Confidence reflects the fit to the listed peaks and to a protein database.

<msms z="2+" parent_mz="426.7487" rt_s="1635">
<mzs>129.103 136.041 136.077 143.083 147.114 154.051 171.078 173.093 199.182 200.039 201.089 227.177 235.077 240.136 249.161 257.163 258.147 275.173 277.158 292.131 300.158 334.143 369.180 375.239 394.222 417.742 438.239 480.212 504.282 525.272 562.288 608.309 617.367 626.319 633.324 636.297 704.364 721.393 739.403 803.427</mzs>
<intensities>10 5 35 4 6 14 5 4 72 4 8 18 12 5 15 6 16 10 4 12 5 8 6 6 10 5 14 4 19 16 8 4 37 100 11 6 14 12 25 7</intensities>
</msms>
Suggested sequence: LLTSYQK 99%
Elemental formula: C39H65N9O12; Precursor error: +8.9 ppm; Explained intensity: 62%; Bonds covered: 6 of 6; Protein match: RAS guanyl-releasing protein 4 (RASGRP4, Q8TDF6); Species: Homo sapiens; Order not fixed by the main ion series: none
Fragment ions: 626.319 = y5 | 199.182 = a2 | 136.077 = immonium Y | 739.403 = y6 | 227.177 = b2 | 525.272 = y4 | 258.147 = y2-NH3 | 438.239 = y3 | 721.393 = y6-H2O | 292.131 = int YQ | 275.173 = y2 | 129.103 = y1-H2O | 257.163 = y2-H2O | 147.114 = y1 | 417.742 = precursor-H2O^2 | 608.309 = y5-H2O | 480.212 = int TSYQ

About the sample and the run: Species: Homo sapiens. For digestion, trypsin was used. Acquired with HCD fragmentation.